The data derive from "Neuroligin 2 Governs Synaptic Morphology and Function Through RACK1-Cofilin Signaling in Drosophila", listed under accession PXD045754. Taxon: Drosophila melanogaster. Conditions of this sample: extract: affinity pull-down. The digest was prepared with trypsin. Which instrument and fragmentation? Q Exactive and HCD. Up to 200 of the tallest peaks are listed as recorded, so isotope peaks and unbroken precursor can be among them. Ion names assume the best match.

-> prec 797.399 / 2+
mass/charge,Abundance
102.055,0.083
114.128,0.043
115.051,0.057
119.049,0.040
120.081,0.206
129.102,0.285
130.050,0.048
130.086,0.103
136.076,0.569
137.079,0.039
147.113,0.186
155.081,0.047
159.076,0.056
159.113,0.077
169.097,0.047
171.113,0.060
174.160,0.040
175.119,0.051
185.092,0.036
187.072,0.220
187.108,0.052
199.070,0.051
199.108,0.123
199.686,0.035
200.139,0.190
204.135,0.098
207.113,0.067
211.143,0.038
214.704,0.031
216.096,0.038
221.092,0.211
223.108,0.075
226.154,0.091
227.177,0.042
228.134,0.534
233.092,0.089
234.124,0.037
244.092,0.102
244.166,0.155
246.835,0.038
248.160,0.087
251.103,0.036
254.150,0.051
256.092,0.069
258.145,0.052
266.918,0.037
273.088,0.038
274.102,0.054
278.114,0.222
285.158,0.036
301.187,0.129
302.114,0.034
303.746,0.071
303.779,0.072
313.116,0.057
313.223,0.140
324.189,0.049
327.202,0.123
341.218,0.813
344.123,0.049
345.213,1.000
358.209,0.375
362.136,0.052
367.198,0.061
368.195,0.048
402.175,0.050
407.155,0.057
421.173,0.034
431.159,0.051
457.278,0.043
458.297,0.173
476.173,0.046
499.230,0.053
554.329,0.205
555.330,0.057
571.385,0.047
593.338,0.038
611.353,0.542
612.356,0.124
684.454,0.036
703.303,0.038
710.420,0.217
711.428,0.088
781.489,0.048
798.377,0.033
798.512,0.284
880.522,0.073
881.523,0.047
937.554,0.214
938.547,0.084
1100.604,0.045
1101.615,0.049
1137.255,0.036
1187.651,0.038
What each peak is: 102.055 E immonium; 129.102 y1-H2O; 130.086 y1-NH3; 136.076 Y immonium; 137.079 Y immonium isotope; 147.113 y1; 221.092 b2; 226.154 y2-H2O; 228.134 internal-GGL; 244.092 internal-GGE; 244.166 y2; 254.150 internal-VGP; 256.092 internal-GES-H2O; 274.102 internal-GES; 278.114 b3; 301.187 y3; 327.202 internal-GGLV; 358.209 y4; 407.155 b4; 457.278 y5; 476.173 b5-H2O; 554.329 y6; 555.330 y6 isotope; 611.353 y7; 612.356 y7 isotope; 710.420 y8; 711.428 y8 isotope; 880.522 y10; 881.523 y10 isotope; 937.554 y11; 1100.604 y12; 1101.615 y12 isotope; 1187.651 y13
Possible peptides:
- YGGESYGGLVGPVGGPK: 99%
Modified residues: none
Chemical formula: C72H108N18O23
Share of listed intensity explained: 48%
Bonds covered: 14 of 16
Measured neutral mass: 1592.783 Da
Stretches of unproven order: Y1-G2, G8-L9